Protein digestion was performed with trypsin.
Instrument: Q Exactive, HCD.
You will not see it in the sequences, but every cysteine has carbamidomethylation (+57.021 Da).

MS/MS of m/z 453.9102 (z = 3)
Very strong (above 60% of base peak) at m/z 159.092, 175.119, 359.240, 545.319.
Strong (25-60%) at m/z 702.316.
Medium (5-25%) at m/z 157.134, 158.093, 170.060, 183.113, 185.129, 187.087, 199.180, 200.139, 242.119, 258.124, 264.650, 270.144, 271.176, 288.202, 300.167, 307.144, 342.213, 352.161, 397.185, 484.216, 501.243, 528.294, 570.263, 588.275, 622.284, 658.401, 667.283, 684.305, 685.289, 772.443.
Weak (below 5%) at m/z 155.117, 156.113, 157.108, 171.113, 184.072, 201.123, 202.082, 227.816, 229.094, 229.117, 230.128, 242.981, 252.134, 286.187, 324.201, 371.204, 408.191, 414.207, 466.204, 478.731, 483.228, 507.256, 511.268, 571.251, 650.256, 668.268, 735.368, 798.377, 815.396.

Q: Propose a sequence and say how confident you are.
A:
* KGNNSSNIWALR (prob. 99%)

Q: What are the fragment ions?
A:
157.108,y1-H2O
157.134,int AL-CO
158.093,y1-NH3
159.092,immonium W
175.119,y1
184.072,int NS-H2O
185.129,int AL
202.082,int NS
229.094,int NN
230.128,int WA-CO
242.119,b5-H2O 2+
258.124,int WA
264.650,y4-NH3 2+
271.176,y2-NH3
288.202,y2
300.167,b3
342.213,y3-NH3
359.240,y3
371.204,int IWA
397.185,b4-NH3
414.207,b4
483.228,b5-H2O
484.216,b5-NH3
501.243,b5
528.294,y4-NH3
545.319,y4
570.263,b6-H2O
571.251,b6-NH3
588.275,b6
658.401,y5
684.305,b7-H2O
685.289,b7-NH3
702.316,b7
772.443,y6
798.377,b8-NH3
815.396,b8

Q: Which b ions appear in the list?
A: b3, b4, b5, b6, b7 and b8.

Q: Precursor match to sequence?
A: The theoretical m/z is 453.9091, which gives an error of +2.4 ppm.